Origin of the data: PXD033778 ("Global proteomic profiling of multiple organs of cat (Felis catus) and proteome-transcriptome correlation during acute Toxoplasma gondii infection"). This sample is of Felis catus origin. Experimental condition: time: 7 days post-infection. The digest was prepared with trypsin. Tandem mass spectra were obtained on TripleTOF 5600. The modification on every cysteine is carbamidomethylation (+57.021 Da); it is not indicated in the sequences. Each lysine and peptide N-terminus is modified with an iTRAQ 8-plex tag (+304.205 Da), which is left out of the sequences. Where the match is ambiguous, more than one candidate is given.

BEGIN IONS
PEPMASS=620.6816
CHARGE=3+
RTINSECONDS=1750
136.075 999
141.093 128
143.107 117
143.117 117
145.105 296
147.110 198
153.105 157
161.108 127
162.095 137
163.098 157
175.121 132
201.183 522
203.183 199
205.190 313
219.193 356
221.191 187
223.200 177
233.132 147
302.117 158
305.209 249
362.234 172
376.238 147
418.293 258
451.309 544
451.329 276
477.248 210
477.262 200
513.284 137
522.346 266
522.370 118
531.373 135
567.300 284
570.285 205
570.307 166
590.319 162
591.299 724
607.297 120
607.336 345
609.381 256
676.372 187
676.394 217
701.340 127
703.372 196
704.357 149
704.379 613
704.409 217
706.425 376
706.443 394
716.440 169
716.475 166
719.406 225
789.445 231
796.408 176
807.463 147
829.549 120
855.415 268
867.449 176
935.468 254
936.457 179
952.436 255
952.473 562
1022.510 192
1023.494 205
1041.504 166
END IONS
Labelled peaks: 136.08 [imm Y]; 305.21 [tag ion]; 362.23 [b_1]; 451.31 [y_1]; 477.26 [b_2]; 522.35 [y_2]; 570.31 [y_8-NH3^2]; 591.30 [b_4]; 609.38 [y_3]; 704.38 [b_5]; 706.44 [y_4]; 867.45 [b_6]; 936.46 [b_7-H2O]; 1023.49 [b_8-H2O]; 1041.50 [b_8]
Leading candidate: GDGGLYSSLPSAK
Match confidence: firm, 99%
Modified residues: only the fixed ones
Share of listed intensity explained: 34%
Protein: Nerve growth factor receptor (NGFR, A0ABI8A5A7)
Position in protein: 334-346
Protein's organism: Felis catus
Measured neutral mass: 1859.023 Da
Stretches of unproven order: none